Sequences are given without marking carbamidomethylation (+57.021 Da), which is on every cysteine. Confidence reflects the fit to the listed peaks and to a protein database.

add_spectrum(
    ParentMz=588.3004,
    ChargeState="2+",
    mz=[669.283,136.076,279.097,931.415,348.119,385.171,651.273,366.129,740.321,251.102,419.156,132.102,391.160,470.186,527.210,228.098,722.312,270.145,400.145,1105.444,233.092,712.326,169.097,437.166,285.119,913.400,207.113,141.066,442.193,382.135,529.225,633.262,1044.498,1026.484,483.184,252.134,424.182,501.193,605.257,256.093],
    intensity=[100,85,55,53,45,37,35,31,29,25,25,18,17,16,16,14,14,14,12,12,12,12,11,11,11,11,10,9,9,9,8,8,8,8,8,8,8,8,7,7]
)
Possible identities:
1) IGSFGPQEDLL (low, 60%)
Observed mass: 1174.586 Da
Fragment annotation: y1 132.102, b9 931.415, b10 1044.498, b9-18 913.400, b10-18 1026.484

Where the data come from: Species sampled: Homo sapiens. Recorded for this sample: strain: Jurkat T cells with Raji B cells; material: cell lysate; extract: Strep-Tactin affinity purification of PD-1 complexes. Proteolysis was carried out with trypsin. Acquired on Orbitrap Fusion Lumos. Note that fragments of known charge are reported as if singly charged.